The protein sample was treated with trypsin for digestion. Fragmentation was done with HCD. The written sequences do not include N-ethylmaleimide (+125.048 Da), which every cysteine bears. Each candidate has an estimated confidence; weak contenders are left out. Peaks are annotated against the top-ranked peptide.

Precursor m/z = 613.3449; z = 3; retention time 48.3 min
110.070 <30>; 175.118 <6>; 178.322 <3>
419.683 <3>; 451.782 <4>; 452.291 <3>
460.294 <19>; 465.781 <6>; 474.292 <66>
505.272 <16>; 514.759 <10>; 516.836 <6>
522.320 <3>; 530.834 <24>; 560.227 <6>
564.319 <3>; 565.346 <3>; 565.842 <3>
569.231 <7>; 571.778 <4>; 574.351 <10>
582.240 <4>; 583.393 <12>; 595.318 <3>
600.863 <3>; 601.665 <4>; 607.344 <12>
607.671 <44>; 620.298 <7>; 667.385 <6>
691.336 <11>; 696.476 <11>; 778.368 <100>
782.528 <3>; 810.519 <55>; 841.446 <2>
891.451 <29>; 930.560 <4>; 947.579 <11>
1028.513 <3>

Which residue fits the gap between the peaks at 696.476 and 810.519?
Delta = 114.043; match: asparagine (N) (residue mass 114.043).

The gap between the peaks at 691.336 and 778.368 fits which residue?
The gap is 87.032, which matches serine (S), residue mass 87.032.

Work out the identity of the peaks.
- 110.070: immonium H
- 175.118: y1+
- 465.781: b8-NH3++
- 474.292: b8++
- 505.272: y5+
- 514.759: y10++
- 522.320: b9-NH3++
- 530.834: b9++
- 565.346: b10-H2O++
- 565.842: b10-NH3++
- 571.778: y11++
- 574.351: b10++
- 583.393: b5+
- 600.863: b11-H2O++
- 607.344: parent-H2O+++
- 607.671: parent-NH3+++
- 620.298: y6+
- 667.385: b12++
- 691.336: y7+
- 696.476: b6+
- 778.368: y8+
- 782.528: a7+
- 810.519: b7+
- 891.451: y9+
- 947.579: b8+
- 1028.513: y10+

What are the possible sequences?
1. RVTLLINHISADGTATR: 99%

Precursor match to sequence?
The calculated value is m/z 613.3463, and the resulting error is -2.2 ppm.

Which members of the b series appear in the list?
b5, b6, b7, b8, b9, b10 and b12.

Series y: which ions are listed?
y1, y5, y6, y7, y8, y9, y10 and y11.